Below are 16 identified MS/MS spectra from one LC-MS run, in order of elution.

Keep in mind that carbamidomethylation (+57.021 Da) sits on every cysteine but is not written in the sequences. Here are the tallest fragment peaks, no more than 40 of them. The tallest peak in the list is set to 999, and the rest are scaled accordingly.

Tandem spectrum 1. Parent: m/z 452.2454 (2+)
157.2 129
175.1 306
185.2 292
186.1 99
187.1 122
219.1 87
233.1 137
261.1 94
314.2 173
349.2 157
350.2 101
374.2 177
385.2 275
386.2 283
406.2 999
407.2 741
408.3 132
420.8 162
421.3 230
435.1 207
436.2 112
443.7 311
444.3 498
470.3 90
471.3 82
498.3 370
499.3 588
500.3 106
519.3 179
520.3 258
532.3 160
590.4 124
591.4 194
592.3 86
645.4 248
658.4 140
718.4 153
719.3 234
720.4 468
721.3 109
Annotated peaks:
y1 +R 175.1
y3 +SS 349.2
y4 +G 406.2
y5 +I 519.3
y6 +A 590.4
y7 +E 719.3
b2 +LA 185.2
b3 +E 314.2
b4 +A 385.2
b5 +I 498.3
a5 470.3
a2 or y1-H2O 157.2
Match: LAEAIGSSR
Reliability: confident, 99%
Next best: none close
Modifications: none | Mass error: -6.5 ppm | Matched intensity: 35% | Source protein: DJ-1/PfpI domain-containing protein (AB1Y20_013795, A0AB34IGT6) | Organism: Prymnesium parvum | Measured neutral mass: 902.476 Da | Stretches of unproven order: L1-A2

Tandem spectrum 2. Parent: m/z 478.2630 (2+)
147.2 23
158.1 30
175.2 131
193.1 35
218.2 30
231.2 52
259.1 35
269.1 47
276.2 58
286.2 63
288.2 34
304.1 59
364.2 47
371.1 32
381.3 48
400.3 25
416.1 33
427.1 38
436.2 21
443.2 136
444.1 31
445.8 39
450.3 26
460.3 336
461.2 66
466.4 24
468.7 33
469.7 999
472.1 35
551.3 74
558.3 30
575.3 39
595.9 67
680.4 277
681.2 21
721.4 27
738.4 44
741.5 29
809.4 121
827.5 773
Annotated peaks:
y1 +K 147.2
y2 +A 218.2
y3 +Y 381.3
y5 +AV 551.3
y6 +E 680.4
y7 +F 827.5
b2 +KF 276.2
b5 +EAV 575.3
b6 +Y 738.4
b7 +A 809.4
y3-NH3 364.2
b2-NH3 259.1
b5-NH3 558.3
b6-NH3 721.4
precursor-H2O++ 469.7
y6 isotope 681.2
Match: KFEAVYAK
Reliability: confident, 99%
Next best: none close
Modifications: none | Mass error: -6.3 ppm | Matched intensity: 65% | Source protein: Multifunctional fusion protein (AB1Y20_019795, A0AB34JV15) | Organism: Prymnesium parvum | Measured neutral mass: 954.511 Da | Stretches of unproven order: A4-V5

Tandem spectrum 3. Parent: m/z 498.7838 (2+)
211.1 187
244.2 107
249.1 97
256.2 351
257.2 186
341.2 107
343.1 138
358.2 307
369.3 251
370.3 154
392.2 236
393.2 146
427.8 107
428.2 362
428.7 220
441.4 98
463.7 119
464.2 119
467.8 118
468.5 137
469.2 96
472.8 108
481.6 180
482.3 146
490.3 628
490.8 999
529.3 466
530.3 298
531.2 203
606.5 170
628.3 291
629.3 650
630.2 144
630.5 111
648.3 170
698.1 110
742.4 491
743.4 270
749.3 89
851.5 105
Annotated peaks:
y3 +NMK 392.2
y4 +H 529.3
y5 +V 628.3
y7++ +LL 428.2
b3 +AAL 256.2
b4 +L 369.3
b5 +V 468.5
precursor-H2O++ 490.3
Match: AALLVHNMK
Reliability: confident, 99%
Next best: none close
Modifications: none | Mass error: -5.6 ppm | Matched intensity: 29% | Source protein: Clathrin light chain (AB1Y20_010869, A0AB34ISI7) | Organism: Prymnesium parvum | Measured neutral mass: 995.553 Da | Stretches of unproven order: N7-K9

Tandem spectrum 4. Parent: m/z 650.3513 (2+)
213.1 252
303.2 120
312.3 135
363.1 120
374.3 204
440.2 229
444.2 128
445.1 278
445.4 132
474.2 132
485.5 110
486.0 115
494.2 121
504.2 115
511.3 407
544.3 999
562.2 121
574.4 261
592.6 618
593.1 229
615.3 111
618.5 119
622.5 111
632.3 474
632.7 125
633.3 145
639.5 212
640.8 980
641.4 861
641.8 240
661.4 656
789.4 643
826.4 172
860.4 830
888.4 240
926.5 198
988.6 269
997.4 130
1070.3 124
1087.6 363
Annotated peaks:
y2 +QR 303.2
y3 +A 374.3
y4 +A 445.1
y5 +E 574.4
y6 +S 661.4
y7 +Q 789.4
y8 +A 860.4
y9 +Q 988.6
y10 +V 1087.6
y10++ 544.3
b2 +LV 213.1
b3 +V 312.3
b4 +Q 440.2
b5 +A 511.3
b6 +Q 639.5
b9 +SEA 926.5
b10 +A 997.4
b5-NH3 494.2
b6-NH3 622.5
precursor-H2O++ 641.4
Match: LVVQAQSEAAQR
Reliability: confident, 99%
Next best: none close
Modifications: none | Mass error: -4.8 ppm | Matched intensity: 62% | Source protein: Uncharacterized protein (AB1Y20_006893, A0AB34J332) | Organism: Prymnesium parvum | Measured neutral mass: 1298.688 Da | Stretches of unproven order: L1-V2, Q11-R12

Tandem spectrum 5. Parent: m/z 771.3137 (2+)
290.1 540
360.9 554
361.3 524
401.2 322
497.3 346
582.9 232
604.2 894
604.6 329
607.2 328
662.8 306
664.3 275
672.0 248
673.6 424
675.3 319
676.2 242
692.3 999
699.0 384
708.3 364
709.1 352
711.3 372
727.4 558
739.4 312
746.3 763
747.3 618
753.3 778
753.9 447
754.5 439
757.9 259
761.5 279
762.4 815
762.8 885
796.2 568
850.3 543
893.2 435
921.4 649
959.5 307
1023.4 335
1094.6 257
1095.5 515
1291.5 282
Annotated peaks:
y3 +GER 360.9
y5 +DQ 604.2
y6 +A 675.3
y7 +A 746.3
y8 +F 893.2
y10 +SN 1094.6
y12++ +EC 692.3
b7 796.2
precursor-H2O++ 762.4
Match: SAECSNFAADQGER
Reliability: confident, 99%
Next best: none close
Modifications: only the fixed ones | Mass error: -5.4 ppm | Matched intensity: 30% | Source protein: Uncharacterized protein (AB1Y20_017136, A0AB34IBT8) | Organism: Prymnesium parvum | Measured neutral mass: 1540.613 Da | Stretches of unproven order: S1-A2, E3-C4, S5-N6, D10-Q11, G12-R14

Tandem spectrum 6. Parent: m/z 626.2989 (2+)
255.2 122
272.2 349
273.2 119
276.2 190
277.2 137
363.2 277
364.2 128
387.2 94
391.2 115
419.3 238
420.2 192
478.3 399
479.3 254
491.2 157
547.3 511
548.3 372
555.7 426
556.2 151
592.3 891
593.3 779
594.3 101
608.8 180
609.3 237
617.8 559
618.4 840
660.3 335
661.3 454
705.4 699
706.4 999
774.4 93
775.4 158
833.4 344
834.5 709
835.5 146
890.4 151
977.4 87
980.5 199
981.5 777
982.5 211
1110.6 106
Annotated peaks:
y2 +TR 276.2
y3 +S 363.2
y4 +D 478.3
y5 +N 592.3
y6 +L 705.4
y7 +Q 833.4
y8 +F 980.5
y9++ +E 555.7
b3 +AAE 272.2
b4 +F 419.3
b5 +Q 547.3
b6 +L 660.3
b7 +N 774.4
a4 391.2
Match: AAEFQLNDSTR
Reliability: confident, 99%
Next best: none close
Modifications: none | Mass error: -4.7 ppm | Matched intensity: 38% | Source protein: Uncharacterized protein (AB1Y20_019981, A0AB34JTT7) | Organism: Prymnesium parvum | Measured neutral mass: 1250.583 Da | Stretches of unproven order: T10-R11

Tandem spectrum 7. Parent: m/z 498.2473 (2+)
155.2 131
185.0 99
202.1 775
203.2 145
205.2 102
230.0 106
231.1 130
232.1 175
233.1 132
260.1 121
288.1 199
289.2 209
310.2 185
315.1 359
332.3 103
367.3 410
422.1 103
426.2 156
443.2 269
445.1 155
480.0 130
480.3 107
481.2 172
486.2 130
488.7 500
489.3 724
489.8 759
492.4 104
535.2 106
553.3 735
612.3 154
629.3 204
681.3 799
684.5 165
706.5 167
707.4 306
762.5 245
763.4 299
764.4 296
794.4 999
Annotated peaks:
y2 +YK 310.2
y3 +G 367.3
y4 +W 553.3
y5 +Q 681.3
y6 +L 794.4
b2 +SN 202.1
b3 +L 315.1
b4 +Q 443.2
b5 +W 629.3
b2-NH3 185.0
b4-NH3 426.2
b5-NH3 612.3
precursor-H2O++ 489.3
Match: SNLQWGYK
Reliability: confident, 99%
Next best: none close
Modifications: none | Mass error: -7.2 ppm | Matched intensity: 53% | Source protein: Uncharacterized protein (AB1Y20_022964, A0AB34JF98) | Organism: Prymnesium parvum | Measured neutral mass: 994.480 Da | Stretches of unproven order: S1-N2, Y7-K8

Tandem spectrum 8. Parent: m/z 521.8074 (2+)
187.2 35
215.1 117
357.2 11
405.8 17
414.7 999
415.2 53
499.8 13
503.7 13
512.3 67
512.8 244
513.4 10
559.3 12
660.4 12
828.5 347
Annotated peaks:
y8 828.5
y8++ 414.7
b2 +LT 215.1
a2 187.2
precursor-H2O++ 512.8
Match: LTPATGELLK
Reliability: probable, 90%
Next best: none close
Modifications: none | Mass error: -6.5 ppm | Matched intensity: 89% | Source protein: Uncharacterized protein (AB1Y20_022712, A0AB34JH07) | Organism: Prymnesium parvum | Measured neutral mass: 1041.600 Da | Stretches of unproven order: L1-T2, P3-K10

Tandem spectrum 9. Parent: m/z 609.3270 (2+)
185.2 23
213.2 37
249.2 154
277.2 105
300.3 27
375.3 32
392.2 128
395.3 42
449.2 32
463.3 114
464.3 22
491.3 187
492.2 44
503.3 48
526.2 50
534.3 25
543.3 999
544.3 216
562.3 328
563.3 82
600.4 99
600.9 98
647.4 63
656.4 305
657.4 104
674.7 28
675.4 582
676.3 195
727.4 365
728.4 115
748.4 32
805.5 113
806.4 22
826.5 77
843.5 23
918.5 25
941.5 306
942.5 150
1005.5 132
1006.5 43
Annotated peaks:
y3 +NNK 375.3
y5 +PA 543.3
y6 +I 656.4
y7 +A 727.4
y8 +V 826.5
y9 +D 941.5
b2 +YI 277.2
b3 +D 392.2
b4 +V 491.3
b5 +A 562.3
b6 +I 675.4
b8 +PA 843.5
y5-NH3 526.2
a2 249.2
a4 463.3
a5 534.3
a6 647.4
precursor-H2O++ 600.4
b4 isotope 492.2
b5 isotope 563.3
b6 isotope 676.3
y7 isotope 728.4
y9 isotope 942.5
Match: YIDVAIPANNK
Reliability: confident, 99%
Next best: none close
Modifications: none | Mass error: -4.7 ppm | Matched intensity: 81% | Source protein: Small ribosomal subunit protein uS2 (AB1Y20_013968, A0AB34IFM7) | Organism: Prymnesium parvum | Measured neutral mass: 1216.639 Da | Stretches of unproven order: Y1-I2, P7-A8, N9-K11

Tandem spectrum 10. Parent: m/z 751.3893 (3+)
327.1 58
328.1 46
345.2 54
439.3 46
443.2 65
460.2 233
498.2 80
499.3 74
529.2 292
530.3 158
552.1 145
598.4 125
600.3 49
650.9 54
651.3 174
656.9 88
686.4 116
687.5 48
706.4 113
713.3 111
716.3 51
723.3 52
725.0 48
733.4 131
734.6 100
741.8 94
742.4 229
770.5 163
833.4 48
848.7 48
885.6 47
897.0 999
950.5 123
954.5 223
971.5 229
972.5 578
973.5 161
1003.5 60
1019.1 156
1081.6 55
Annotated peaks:
y12++ 656.9
y13++ +V 706.4
y14++ +Q 770.5
y16++ +GV 848.7
y17++ +P 897.0
y17+++ 598.4
y18++ +D 954.5
y19++ +E 1019.1
b3 +TNE 345.2
b4 +D 460.2
b7 +PGV 713.3
b4-NH3 443.2
a5 529.2
Match: TNEDPGVQVPTVAYQPGKPVR
Reliability: probable, 90%
Next best: none close
Modifications: none | Mass error: -6.0 ppm | Matched intensity: 47% | Source protein: WW domain-containing protein (AB1Y20_004479, A0AB34IZC7) | Organism: Prymnesium parvum | Measured neutral mass: 2251.146 Da | Stretches of unproven order: T1-N2, G6-V7, P10-R21

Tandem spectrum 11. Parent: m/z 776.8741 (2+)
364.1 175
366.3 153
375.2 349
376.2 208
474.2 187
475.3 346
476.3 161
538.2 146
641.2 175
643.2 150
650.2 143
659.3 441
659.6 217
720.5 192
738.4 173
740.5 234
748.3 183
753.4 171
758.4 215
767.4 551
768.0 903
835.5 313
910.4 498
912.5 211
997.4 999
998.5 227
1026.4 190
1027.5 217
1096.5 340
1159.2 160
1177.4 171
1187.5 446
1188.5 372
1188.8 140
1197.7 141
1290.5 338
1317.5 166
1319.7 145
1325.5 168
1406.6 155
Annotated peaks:
y8 910.4
y9 +S 997.4
y10 +V 1096.5
y11 +T 1197.7
y12 +Q 1325.5
y13++ +N 720.5
b6 643.2
b12 1319.7
b13 +S 1406.6
b5-H2O 538.2
precursor-H2O++ 768.0
y9 isotope 998.5
Match: LNQTVSGFDLDESK
Reliability: confident, 98%
Next best: none close
Modifications: none | Mass error: -5.2 ppm | Matched intensity: 37% | Source protein: 6-phosphogluconate dehydrogenase, decarboxylating (AB1Y20_008296, A0AB34IU87) | Organism: Prymnesium parvum | Measured neutral mass: 1551.734 Da | Stretches of unproven order: G7-E12

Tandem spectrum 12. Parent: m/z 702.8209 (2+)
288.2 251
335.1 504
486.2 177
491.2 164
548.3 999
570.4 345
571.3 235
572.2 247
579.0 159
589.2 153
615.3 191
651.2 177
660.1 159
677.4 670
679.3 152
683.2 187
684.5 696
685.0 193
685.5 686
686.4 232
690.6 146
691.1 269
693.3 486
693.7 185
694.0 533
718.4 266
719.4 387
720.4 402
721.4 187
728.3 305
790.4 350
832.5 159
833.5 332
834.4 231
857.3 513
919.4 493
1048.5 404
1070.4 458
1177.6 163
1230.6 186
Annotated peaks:
y2 +CR 335.1
y4 +NV 548.3
y5 +E 677.4
y6 +L 790.4
y7 +E 919.4
y8 +E 1048.5
y9 +E 1177.6
y9++ 589.2
b5 486.2
b6 +E 615.3
b7 +L 728.3
b8 +E 857.3
b10 +NV 1070.4
b11 +C 1230.6
precursor-H2O++ 694.0
Match: AGVEEELENVCR
Reliability: confident, 99%
Next best: none close
Modifications: only the fixed ones | Mass error: -5.6 ppm | Matched intensity: 47% | Source protein: Uncharacterized protein (AB1Y20_017665, A0AB34JL73) | Organism: Prymnesium parvum | Measured neutral mass: 1403.627 Da | Stretches of unproven order: A1-V3, N9-V10

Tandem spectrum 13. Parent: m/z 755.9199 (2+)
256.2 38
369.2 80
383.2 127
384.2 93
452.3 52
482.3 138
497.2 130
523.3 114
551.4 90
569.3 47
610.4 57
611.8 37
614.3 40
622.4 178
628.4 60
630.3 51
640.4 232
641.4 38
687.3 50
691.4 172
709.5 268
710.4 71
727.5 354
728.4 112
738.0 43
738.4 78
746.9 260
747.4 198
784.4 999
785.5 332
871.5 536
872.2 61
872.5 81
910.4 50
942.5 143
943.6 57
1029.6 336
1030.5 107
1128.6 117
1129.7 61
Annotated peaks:
y6 630.3
y7 +G 687.3
y8 +P 784.4
y9 +S 871.5
y10 +A 942.5
y11 +S 1029.6
y12 +V 1128.6
y13++ +V 614.3
b4 383.2
b5 +V 482.3
b6 +S 569.3
b7 +A 640.4
b8 +S 727.5
b6-H2O 551.4
b7-H2O 622.4
b8-H2O 709.5
a3 256.2
precursor-H2O++ 746.9
b7 isotope 641.4
b8 isotope 728.4
y8 isotope 785.5
y10 isotope 943.6
y11 isotope 1030.5
y12 isotope 1129.7
Match: IAVVVSASPGPMGGLR
Reliability: confident, 99%
Next best: none close
Modifications: none | Mass error: -5.6 ppm | Matched intensity: 77% | Source protein: NADPH-dependent FMN reductase-like domain-containing protein (AB1Y20_005641, A0AB34J3X6) | Organism: Prymnesium parvum | Measured neutral mass: 1509.825 Da | Stretches of unproven order: I1-V3, P11-R16

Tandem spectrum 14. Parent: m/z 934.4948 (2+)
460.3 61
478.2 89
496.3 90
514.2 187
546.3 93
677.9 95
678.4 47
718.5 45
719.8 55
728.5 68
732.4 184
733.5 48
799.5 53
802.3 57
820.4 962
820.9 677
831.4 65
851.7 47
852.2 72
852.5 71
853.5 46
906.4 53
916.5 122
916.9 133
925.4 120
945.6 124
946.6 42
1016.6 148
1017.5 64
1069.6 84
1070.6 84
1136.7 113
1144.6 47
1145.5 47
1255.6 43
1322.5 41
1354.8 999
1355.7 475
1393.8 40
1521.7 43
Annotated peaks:
y5 546.3
y6 +W 732.4
y7 +V 831.4
y8 +N 945.6
y9 +A 1016.6
y10 +Q 1144.6
y12 +PL 1354.8
y12++ 677.9
y13++ +T 728.5
y15++ +PS 820.4
b5 514.2
b8 +PLQ 852.5
b11 +ANV 1136.7
b13 +WA 1393.8
b14 +Q 1521.7
b5-H2O 496.3
b9-NH3 906.4
precursor-H2O++ 925.4
y6 isotope 733.5
b8 isotope 853.5
y8 isotope 946.6
y9 isotope 1017.5
y12 isotope 1355.7
Match: LDPSTPLQANVWAQTVK
Reliability: confident, 99%
Next best: none close
Modifications: none | Mass error: -4.8 ppm | Matched intensity: 70% | Source protein: LOV domain-containing protein (AB1Y20_009768, A0AB34K2J2) | Organism: Prymnesium parvum | Measured neutral mass: 1866.975 Da | Stretches of unproven order: L1-D2, P3-S4, P6-L7, T15-K17

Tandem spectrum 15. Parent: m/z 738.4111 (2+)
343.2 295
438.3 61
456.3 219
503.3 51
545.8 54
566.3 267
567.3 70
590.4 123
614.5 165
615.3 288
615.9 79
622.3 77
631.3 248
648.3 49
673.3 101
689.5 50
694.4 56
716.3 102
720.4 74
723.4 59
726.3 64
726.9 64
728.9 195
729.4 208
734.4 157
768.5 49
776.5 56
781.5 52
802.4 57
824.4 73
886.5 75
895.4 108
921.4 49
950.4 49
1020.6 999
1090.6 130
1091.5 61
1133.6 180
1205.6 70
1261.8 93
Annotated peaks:
y4 503.3
y5 +S 590.4
y6 +V 689.5
y7 +S 776.5
y9 +PF 1020.6
y10 +L 1133.6
y11 +Q 1261.8
y11++ 631.3
b3 +TIQ 343.2
b4 +L 456.3
b8 886.5
y11-H2O++ 622.3
b4-H2O 438.3
precursor-H2O++ 729.4
Match: TIQLPFSVSQTVR
Reliability: confident, 99%
Next best: none close
Modifications: none | Mass error: -4.6 ppm | Matched intensity: 52% | Measured neutral mass: 1474.808 Da | Stretches of unproven order: T1-I2, P5-F6, Q10-R13

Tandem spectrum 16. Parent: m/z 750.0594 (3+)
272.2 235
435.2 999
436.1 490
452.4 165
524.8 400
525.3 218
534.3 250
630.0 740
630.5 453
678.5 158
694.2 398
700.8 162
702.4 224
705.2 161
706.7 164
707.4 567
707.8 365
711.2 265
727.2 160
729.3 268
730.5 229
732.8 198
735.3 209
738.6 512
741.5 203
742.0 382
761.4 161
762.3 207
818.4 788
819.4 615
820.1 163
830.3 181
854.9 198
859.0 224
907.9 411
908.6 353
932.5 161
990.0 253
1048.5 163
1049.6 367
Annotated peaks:
y2 +PR 272.2
y3 +Y 435.2
y4 +V 534.3
y7 +GGL 761.4
y8 +G 818.4
b7 729.3
b8 +T 830.3
b19++ 907.9
y14-H2O++ 700.8
Match: VCIVGSITGNTNTIGGGLVYPR
Reliability: probable, 90%
Next best: none close
Modifications: only the fixed ones | Mass error: -5.2 ppm | Matched intensity: 27% | Source protein: protochlorophyllide reductase (AB1Y20_002496, A0AB34JB86) | Organism: Prymnesium parvum | Measured neutral mass: 2247.156 Da | Stretches of unproven order: V1-I7, G9-I14, G16-L18, P21-R22

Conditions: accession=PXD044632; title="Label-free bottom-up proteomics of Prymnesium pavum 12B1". The sample material stems from Prymnesium parvum. The proteins had been digested by trypsin. MS instrument: Orbitrap Fusion | fragmentation: CID. Fragment masses are of low resolution, good to about 0.5 m/z.